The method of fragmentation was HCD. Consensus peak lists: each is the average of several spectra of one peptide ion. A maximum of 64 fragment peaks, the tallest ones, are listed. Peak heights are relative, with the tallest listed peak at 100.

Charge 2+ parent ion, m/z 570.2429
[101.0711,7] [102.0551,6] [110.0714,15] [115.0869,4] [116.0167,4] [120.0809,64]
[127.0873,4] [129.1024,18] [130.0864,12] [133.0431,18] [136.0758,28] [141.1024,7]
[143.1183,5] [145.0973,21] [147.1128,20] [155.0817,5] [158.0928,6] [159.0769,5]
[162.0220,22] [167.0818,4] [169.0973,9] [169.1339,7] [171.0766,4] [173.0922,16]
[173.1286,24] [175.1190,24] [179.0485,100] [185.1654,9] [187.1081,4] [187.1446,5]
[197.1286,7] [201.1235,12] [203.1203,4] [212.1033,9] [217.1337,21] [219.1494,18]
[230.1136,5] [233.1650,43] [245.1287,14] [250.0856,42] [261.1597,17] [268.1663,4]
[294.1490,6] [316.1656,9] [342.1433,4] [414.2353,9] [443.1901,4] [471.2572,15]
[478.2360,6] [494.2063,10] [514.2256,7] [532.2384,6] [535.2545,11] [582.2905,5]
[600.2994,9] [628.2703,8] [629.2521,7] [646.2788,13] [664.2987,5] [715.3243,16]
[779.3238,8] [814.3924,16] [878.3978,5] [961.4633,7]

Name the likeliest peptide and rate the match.
TAGSSGANPFAC[Carbamidomethyl]
Probability correct: 99%

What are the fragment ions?
120.0809 imm(F); 133.0431 imm(C(cam)); 145.0973 a2; 155.0817 b2-H2O; 173.0922 b2; 179.0485 y1; 212.1033 b3-H2O; 230.1136 b3; 250.0856 y2; 316.1656 int. PFA; 443.1901 b6-H2O; 494.2063 y4; 514.2256 b7-H2O; 532.2384 b7; 628.2703 b8-H2O; 629.2521 b8-NH3; 646.2788 b8

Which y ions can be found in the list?
y1, y2 and y4.